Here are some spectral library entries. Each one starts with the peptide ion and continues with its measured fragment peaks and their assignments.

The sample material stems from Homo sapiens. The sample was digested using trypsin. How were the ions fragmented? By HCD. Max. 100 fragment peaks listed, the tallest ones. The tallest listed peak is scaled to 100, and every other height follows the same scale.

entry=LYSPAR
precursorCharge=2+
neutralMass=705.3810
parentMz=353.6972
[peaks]
110.071/1
136.076/51 [immonium Y]
172.108/2
175.119/12 [y1]
185.092/2 [int. SP]
206.619/3 [y4-H2O²⁺]
232.061/6
246.156/2 [y2]
249.159/48 [a2]
251.102/2 [int. YS]
256.131/2 [int. SPA]
277.155/12 [b2]
285.009/2
301.129/2
326.181/6 [y3-NH3]
330.919/2
341.193/2
343.208/17 [y3]
395.202/2
396.188/2
400.231/4
412.229/4 [y4-H2O]
413.214/6 [y4-NH3]
430.240/100 [y4]
440.225/3
575.293/13 [y5-H2O]
588.312/2
591.297/2
593.304/38 [y5]
Match probability: 99%

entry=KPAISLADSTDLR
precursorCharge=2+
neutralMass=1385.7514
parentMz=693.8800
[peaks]
101.071/30
102.055/15
110.072/40
112.087/4 [immonium R-NH3]
115.087/13
116.071/5
120.081/41
127.087/5
129.066/12
129.093/4
129.102/100
130.086/17
133.043/9
136.075/41
141.102/21
143.118/12
147.112/21
155.081/6
157.061/5
157.133/9
158.092/11 [y1-NH3]
159.076/5
159.113/11
169.097/39
171.077/5
171.112/12
173.128/11
175.119/54 [y1]
183.149/5
185.091/5
185.165/4
186.123/5
187.108/5
197.128/4
199.071/4
201.123/19
209.128/5 [b2-NH3]
212.104/5
213.087/4
215.138/11
217.081/6
226.118/10
226.155/13 [b2]
228.097/11
240.096/4
240.134/5
241.082/4
261.155/5
262.154/5
270.145/4
271.175/3 [y2-NH3]
274.186/4
279.181/21 [b3-H2O]
280.164/5 [b3-NH3]
282.180/14 [int. PAI]
288.202/96 [y2]
319.106/5
351.200/4
369.208/7
376.184/4
382.281/4 [a4]
410.276/15 [b4]
483.269/24
514.233/14
520.957/5
532.240/11
564.228/5
577.713/5
578.835/4
591.307/29 [y5]
598.292/5
612.117/4
615.650/4
615.800/5
616.340/6
617.661/6
627.311/4
629.829/3 [y12²⁺]
642.155/6
642.354/24
643.323/4
645.327/11
656.735/4
706.329/9 [y6]
757.384/4
777.376/22 [y7]
778.368/5
826.465/13
890.446/14 [y8]
891.438/4
957.458/6
965.443/12
977.486/44 [y9]
1029.438/11
1090.567/18 [y10]
1093.425/4
1099.566/6 [b11]
1161.604/22 [y11]
1184.566/4
1258.666/18 [y12]
Match probability: 99%

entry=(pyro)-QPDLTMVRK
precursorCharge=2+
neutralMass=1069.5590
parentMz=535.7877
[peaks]
110.072/1
129.066/1
129.103/6 [y1-H2O]
130.087/4 [y1-NH3]
147.113/6 [y1]
149.045/3
167.056/7
175.119/3
181.097/16 [a2]
183.114/1
183.149/1
187.144/1 [int. LT-CO]
199.180/3
201.124/18 [int. DL-CO]
203.121/1
209.092/42 [b2]
213.087/2 [int. PD]
215.139/4 [int. LT]
218.151/1
227.175/1
229.118/1 [int. DL]
233.094/1 [int. TM]
239.095/3
239.151/1
260.139/4
274.188/5
278.114/2
281.052/5
286.187/4 [y2-NH3]
296.125/6 [a3]
299.062/41
303.215/18 [y2]
312.155/3 [int. DLT-H2O]
317.689/4 [y5²⁺]
324.119/52 [b3]
330.165/6 [int. DLT]
344.976/4
359.027/7
365.225/1 [y6-H2O²⁺]
374.231/13 [y6²⁺]
385.257/3 [y3-NH3]
387.218/1 [int. MVR]
402.283/20 [y3]
403.229/3
405.228/10
409.209/21 [a4]
415.036/12
422.741/3 [y7-H2O²⁺]
424.223/1
431.745/5 [y7²⁺]
437.203/5 [b4]
453.729/1 [b8-H2O²⁺]
454.237/1
462.738/1 [b8²⁺]
472.254/1
480.277/1 [y8²⁺]
488.264/5 [int. TMVR]
492.246/1
503.108/3
506.277/17
515.311/1 [y4-H2O]
516.303/3
517.778/1
520.242/19 [b5-H2O]
526.784/11 [precursor-H2O²⁺]
527.780/1
533.242/1
533.324/56 [y4]
538.251/21 [b5]
590.344/3
598.292/1
616.358/5 [y5-H2O]
617.352/6
619.364/3
634.371/100 [y5]
651.275/1 [b6-H2O]
676.329/3
681.833/1
690.345/1
730.432/1 [y6-NH3]
734.385/4
735.398/1
747.456/10 [y6]
783.442/1
830.473/4
844.464/4 [y7-H2O]
847.435/3
857.465/3
862.482/20 [y7]
924.462/5 [b8]
942.478/5
Match probability: 99%